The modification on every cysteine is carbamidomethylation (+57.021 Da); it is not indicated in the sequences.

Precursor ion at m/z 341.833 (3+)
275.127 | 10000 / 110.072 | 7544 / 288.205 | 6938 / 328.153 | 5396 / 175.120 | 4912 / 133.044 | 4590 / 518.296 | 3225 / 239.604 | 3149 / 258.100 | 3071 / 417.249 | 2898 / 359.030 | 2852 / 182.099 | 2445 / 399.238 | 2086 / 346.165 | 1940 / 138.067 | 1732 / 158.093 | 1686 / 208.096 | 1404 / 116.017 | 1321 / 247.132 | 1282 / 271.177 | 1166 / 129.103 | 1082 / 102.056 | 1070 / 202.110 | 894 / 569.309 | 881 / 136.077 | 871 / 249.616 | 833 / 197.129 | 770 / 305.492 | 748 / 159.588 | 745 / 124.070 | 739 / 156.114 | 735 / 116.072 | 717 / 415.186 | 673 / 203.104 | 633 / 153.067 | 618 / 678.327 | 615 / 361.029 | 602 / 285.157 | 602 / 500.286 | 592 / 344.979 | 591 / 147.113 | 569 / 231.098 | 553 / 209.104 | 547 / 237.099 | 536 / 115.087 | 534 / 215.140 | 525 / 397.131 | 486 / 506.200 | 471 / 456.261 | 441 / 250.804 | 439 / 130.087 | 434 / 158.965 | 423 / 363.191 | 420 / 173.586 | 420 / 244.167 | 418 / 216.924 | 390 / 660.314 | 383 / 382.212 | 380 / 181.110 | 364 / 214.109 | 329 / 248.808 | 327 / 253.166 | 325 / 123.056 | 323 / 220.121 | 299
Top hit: HHACTEIR, probability 99%
PTMs: only the fixed ones
Intensity explained: 64%
Bond coverage: 6 of 7
Taxon: Candida albicans
Measured neutral mass: 1022.477 Da
Fragment annotation:
102.056 → imm. E
110.072 → imm. H
133.044 → imm. C(cam)
138.067 → b2^2
158.093 → y1-17
173.586 → b3^2
175.120 → y1
181.110 → internal HA-28
203.104 → internal TE-28
209.104 → internal HA
231.098 → internal TE
247.132 → a2
271.177 → y2-17
275.127 → b2
288.205 → y2
328.153 → b3-18
346.165 → b3
399.238 → y3-18
417.249 → y3
500.286 → y4-18
506.200 → b4
518.296 → y4
660.314 → y5-18
678.327 → y5

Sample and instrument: Taxonomy: Candida albicans. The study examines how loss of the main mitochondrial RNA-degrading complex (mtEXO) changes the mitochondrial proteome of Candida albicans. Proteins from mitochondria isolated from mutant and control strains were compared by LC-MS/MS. Sample details: material: isolated mitochondria; extract: FASP trypsin digest. Proteolysis: trypsin. The spectra come from LTQ Orbitrap Elite, and fragmentation was by HCD.